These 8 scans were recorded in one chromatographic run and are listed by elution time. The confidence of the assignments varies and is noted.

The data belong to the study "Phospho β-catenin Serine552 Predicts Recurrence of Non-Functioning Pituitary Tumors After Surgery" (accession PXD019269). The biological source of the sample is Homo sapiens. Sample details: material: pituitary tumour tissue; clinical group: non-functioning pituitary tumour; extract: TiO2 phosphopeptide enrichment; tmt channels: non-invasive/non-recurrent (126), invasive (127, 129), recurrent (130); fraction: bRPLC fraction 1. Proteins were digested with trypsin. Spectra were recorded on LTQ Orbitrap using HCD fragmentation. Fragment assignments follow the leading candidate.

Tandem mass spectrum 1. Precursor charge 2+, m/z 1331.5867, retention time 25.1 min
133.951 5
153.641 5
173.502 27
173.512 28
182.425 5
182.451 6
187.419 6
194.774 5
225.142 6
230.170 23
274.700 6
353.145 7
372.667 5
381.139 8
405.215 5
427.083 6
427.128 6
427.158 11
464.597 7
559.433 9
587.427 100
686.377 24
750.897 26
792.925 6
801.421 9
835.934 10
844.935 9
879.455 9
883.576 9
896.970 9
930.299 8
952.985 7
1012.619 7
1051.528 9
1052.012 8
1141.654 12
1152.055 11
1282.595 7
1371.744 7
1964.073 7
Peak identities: b1 +[+229.1629]-K[+229.1629] 587.427 | b4 +PAQ 883.576 | b5 +E 1012.619 | b6 +E 1141.654 | b8 +TE 1371.744 | b9++ +E 750.897 | b10++ +T 801.421 | b11++ +S 844.935 | b11-H2O++ 835.934 | b12-H3PO4++ 879.455 | a1 559.433 | prec-H3PO4++ 1282.595 | whole tag 230.170
What it could be:
* [+229.1629]-K[+229.1629]PAQEETEETSS[+79.9663]QESAEED	45%
* [+229.1629]-K[+229.1629]PAQEETEETS[+79.9663]SQESAEED	35%
* [+229.1629]-K[+229.1629]PAQEETEETSSQES[+79.9663]AEED	15%
Protein match: High mobility group protein HMGI-C (HMGA2, P52926) | Protein positions: 91-109

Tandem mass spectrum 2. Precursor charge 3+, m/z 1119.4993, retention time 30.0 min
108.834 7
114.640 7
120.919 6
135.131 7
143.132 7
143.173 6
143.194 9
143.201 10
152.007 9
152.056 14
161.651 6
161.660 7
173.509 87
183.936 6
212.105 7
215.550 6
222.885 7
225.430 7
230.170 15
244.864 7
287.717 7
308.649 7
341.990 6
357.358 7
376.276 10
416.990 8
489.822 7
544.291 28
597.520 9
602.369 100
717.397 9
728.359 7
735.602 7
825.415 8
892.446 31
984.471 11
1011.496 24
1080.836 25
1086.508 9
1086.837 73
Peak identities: y1 +K[+229.1629] 376.276 | y3 +PE 602.369 | y4 +D 717.397 | b3 +[+229.1629]-EGQ 544.291 | b8 1011.496 | b13++ 892.446 | b17++ 1086.508 | b15-H2O++ 984.471 | prec-H3PO4+++ 1086.837 | whole tag 230.170
What it could be:
* [+229.1629]-EGQPSPADEK[+229.1629]GNDSDGEGES[+79.9663]DDPEK[+229.1629]	60%
* [+229.1629]-EGQPSPADEK[+229.1629]GNDS[+79.9663]DGEGESDDPEK[+229.1629]	30%
Protein match: Vacuolar protein sorting-associated protein 4B (VPS4B, O75351) | Protein positions: 89-113

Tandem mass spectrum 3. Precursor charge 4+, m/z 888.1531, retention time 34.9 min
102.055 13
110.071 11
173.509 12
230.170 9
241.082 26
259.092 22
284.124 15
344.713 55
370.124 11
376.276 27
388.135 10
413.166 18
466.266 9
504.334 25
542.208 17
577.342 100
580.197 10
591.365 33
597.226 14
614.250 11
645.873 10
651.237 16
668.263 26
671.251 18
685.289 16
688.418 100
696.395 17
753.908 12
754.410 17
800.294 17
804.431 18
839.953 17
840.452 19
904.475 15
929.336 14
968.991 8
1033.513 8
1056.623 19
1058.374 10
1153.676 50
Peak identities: y1 +K[+229.1629] 376.276 | y7 1056.623 | y8 +P 1153.676 | y8++ 577.342 | whole tag 230.170
What it could be:
* [+229.1629]-SSM[+15.9949]SSC[+57.0215]GSSGY[+79.9663]FSSSPTLSSSPPVLC[+57.0215]NPK[+229.1629]	10%
* [+229.1629]-SSM[+15.9949]S[+79.9663]SC[+57.0215]GSSGYFSSSPTLSSSPPVLC[+57.0215]NPK[+229.1629]	10%
* [+229.1629]-SSM[+15.9949]SS[+79.9663]C[+57.0215]GSSGYFSSSPTLSSSPPVLC[+57.0215]NPK[+229.1629]	10%
* [+229.1629]-SS[+79.9663]M[+15.9949]SSC[+57.0215]GSSGYFSSSPTLSSSPPVLC[+57.0215]NPK[+229.1629]	10%
* other	60%

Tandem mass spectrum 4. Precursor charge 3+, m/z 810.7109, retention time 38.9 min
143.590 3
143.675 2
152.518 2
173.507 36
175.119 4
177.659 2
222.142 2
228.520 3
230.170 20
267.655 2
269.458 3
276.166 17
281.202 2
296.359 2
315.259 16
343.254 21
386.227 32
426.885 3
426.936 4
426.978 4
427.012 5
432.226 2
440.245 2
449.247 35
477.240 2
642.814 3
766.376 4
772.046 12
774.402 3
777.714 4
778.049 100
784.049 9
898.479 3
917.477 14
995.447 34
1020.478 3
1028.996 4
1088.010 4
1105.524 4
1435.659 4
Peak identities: y1 +R 175.119 | y2 +T 276.166 | y6++ 386.227 | b1 +[+229.1629]-L 343.254 | b7 917.477 | b12 1435.659 | y8-H3PO4++ 449.247 | y12-H3PO4++ 642.814 | y19-H3PO4++ 995.447 | b18-H3PO4++ 1028.996 | a1 315.259 | prec-H3PO4+++ 778.049 | whole tag 230.170
What it could be:
* [+229.1629]-LPSSSSEMGSQDGS[+79.9663]PLRETR	90%
Theoretical neutral mass: 2429.1097 Da | Intensity explained: 71% | Bond coverage: 6 of 19 | Protein match: Glutathione hydrolase 7 (GGT7, Q9UJ14) | Protein positions: 70-89

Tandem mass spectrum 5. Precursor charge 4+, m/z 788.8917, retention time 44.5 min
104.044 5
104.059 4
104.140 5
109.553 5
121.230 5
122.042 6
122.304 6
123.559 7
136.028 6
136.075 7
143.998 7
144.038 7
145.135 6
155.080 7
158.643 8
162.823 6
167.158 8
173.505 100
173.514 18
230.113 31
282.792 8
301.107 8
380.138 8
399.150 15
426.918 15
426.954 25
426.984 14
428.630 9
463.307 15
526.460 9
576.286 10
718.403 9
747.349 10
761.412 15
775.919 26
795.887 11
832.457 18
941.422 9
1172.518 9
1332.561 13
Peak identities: y4 761.412 | y8++ 718.403 | y9++ +D 775.919 | y10++ +L 832.457 | b4 747.349
What it could be:
* [+229.1629]-SWEDNQQGDEALDTTK[+229.1629]DPC[+57.0215]QK[+229.1629]	90%
Theoretical neutral mass: 3151.5337 Da | Intensity explained: 15% | Bond coverage: 5 of 20 | Protein match: Testican-2 (SPOCK2, Q92563) | Protein positions: 72-92

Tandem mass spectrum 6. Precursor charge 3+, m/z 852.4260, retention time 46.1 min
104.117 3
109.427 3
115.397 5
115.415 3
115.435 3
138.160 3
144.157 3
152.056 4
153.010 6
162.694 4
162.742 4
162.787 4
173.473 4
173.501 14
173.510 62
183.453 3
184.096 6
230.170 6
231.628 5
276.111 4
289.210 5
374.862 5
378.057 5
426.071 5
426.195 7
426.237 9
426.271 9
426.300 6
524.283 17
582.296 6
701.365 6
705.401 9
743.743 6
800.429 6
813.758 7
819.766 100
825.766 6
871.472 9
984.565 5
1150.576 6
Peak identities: y6++ 524.283 | b4 701.365 | b5 +V 800.429 | b6 +A 871.472 | b7 +I 984.565 | prec-H3PO4+++ 819.766 | whole tag 230.170
What it could be:
* [+42.0106]-ADDK[+229.1629]VAILT[+79.9663]DDEEEQK[+229.1629]R	90%
Theoretical neutral mass: 2554.2569 Da | Intensity explained: 39% | Bond coverage: 5 of 16 | Protein match: Major facilitator superfamily domain-containing protein 6 (MFSD6, Q6ZSS7) | Protein positions: 2-18

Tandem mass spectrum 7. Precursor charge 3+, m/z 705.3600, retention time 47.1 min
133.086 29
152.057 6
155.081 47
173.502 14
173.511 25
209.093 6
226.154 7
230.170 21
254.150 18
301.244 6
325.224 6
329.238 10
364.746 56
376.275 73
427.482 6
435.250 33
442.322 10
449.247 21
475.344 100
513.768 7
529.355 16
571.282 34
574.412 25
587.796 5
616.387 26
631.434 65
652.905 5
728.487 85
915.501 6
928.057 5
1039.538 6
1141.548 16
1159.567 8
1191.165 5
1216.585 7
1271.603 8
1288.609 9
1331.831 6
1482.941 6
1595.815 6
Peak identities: y1 +K[+229.1629] 376.275 | y2 +V 475.344 | y3 +V 574.412 | y4 +G 631.434 | y5 +P 728.487 | y5++ 364.746 | b1 +[+229.1629]-V 329.238 | b2 +L 442.322 | b3 +S 529.355 | b4 +S 616.387 | b7-H3PO4 915.501 | b9-H3PO4 1159.567 | b10-H3PO4 1288.609 | a1 301.244 | int. PG 155.081 | int. PGV 254.150 | whole tag 230.170
What it could be:
* [+229.1629]-VLSSTS[+79.9663]EEDEPGVVK[+229.1629]	55%
* [+229.1629]-VLSST[+79.9663]SEEDEPGVVK[+229.1629]	40%
Protein match: Nuclear receptor coactivator 7 (NCOA7, Q8NI08) | Protein positions: 206-220

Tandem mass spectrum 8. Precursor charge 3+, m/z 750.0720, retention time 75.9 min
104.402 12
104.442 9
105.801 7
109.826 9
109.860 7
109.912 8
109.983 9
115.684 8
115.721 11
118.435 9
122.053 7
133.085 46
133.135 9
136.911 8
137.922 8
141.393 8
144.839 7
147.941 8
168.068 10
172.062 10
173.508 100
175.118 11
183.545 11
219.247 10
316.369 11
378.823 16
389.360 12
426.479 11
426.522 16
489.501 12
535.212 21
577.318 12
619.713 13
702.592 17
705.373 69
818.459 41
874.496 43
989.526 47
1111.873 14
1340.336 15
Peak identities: y1 +R 175.118 | y8 874.496 | y9 +D 989.526 | b3 +[+229.1629]-AEF 577.318 | b4 +Q 705.373 | b5 +I 818.459
What it could be:
* [+229.1629]-AEFQILDNVDSTGELIVR	90%
Theoretical neutral mass: 2247.1950 Da | Intensity explained: 31% | Bond coverage: 6 of 17 | Protein match: Gasdermin-B (GSDMB, Q8TAX9) | Protein positions: 82-99